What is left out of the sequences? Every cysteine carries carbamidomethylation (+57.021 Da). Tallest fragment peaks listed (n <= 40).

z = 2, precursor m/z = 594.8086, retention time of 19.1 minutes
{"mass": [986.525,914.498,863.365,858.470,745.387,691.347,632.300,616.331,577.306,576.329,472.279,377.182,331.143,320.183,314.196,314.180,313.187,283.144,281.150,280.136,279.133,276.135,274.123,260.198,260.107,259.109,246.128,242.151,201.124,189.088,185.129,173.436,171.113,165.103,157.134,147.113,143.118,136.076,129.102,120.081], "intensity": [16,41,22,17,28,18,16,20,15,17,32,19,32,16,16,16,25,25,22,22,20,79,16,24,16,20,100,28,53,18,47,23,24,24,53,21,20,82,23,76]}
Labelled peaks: y5 632.300, y6 +L 745.387, y7 +L 858.470, y9 +GA 986.525, b3 +MAG 260.107, b4 +A 331.143
Proposed peptide: MAGALLEQAER (probable, 85%)
PTMs: none | Chemical formula: C49H85N15O17S | Precursor mass error: +4.9 ppm | Matched intensity: 10% | Cleavages seen: 5 of 10

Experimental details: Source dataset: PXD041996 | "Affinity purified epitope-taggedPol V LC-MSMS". Sample species: Arabidopsis thaliana. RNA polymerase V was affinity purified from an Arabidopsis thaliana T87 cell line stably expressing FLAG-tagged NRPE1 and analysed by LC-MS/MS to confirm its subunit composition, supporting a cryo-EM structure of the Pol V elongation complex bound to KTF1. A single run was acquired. Sample conditions: strain: T87 cell line; material: cultured cells; genotype: stably expressing 3xFLAG-10xHis-NRPE1 and GFP; extract: anti-FLAG affinity purified Pol V complex; medium: JPL3 medium. Protease used: trypsin. Instrument: Q Exactive (fragmentation by HCD).